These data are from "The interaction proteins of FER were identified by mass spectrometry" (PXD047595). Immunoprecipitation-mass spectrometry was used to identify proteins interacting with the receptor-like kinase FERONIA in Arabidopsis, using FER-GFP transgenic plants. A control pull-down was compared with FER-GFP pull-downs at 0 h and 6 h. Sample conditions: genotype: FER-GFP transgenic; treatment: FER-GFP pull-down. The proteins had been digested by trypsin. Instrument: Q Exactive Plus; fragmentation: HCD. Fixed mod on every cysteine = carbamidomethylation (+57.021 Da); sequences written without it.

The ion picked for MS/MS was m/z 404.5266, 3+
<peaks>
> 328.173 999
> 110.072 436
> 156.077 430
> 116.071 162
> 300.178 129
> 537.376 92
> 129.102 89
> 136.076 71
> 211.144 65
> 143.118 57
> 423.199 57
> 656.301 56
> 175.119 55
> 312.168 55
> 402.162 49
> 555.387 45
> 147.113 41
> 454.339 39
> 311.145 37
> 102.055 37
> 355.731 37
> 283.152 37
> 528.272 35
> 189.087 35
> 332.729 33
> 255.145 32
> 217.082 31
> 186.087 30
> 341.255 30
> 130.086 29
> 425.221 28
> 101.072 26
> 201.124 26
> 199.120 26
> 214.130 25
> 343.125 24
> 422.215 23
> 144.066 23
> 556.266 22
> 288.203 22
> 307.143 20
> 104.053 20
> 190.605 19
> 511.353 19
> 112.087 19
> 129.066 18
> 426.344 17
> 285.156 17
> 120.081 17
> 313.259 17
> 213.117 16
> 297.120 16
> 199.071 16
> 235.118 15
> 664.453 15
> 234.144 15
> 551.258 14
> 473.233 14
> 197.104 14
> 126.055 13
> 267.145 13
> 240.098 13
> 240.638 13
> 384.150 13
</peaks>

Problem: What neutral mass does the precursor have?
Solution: With 1.00728 as the proton mass, (m/z − 1.00728) × 3 = 1210.558 Da.

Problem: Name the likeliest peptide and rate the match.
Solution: RGNPMSEQGVH [good, 90%]

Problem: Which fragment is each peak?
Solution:
| m/z | ion |
|---|---|
| 328.173 | b(3) |
| 110.072 | immonium H |
| 156.077 | y(1) |
| 300.178 | a(3) |
| 423.199 | y(4)-NH3 |
| 656.301 | y(6) |
| 312.168 | y(3) |
| 402.162 | SEQG internal |
| 311.145 | b(3)-NH3 |
| 102.055 | immonium E |
| 528.272 | a(5) |
| 189.087 | SE-CO internal |
| 255.145 | y(2) |
| 217.082 | SE internal |
| 186.087 | QG internal |
| 425.221 | b(4) |
| 101.072 | immonium Q |
| 214.130 | b(2) |
| 422.215 | y(4)-H2O |
| 556.266 | b(5) |
| 104.053 | immonium M |
| 112.087 | immonium R-NH3 |
| 285.156 | QGV internal |
| 213.117 | b(4) 2+ |
| 199.071 | SE-H2O internal |
| 551.258 | y(5)-H2O |
| 197.104 | b(2)-NH3 |

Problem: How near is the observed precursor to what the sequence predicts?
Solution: The calculated value is m/z 404.5244, and the resulting error is +5.5 ppm.

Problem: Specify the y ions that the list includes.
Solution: y1, y2, y3 and y6.

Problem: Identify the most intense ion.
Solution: m/z 328.173 corresponds to b(3), i.e. the first 3 residues (RGN), charge 1+.

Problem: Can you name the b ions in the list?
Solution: b2, b3, b4 and b5.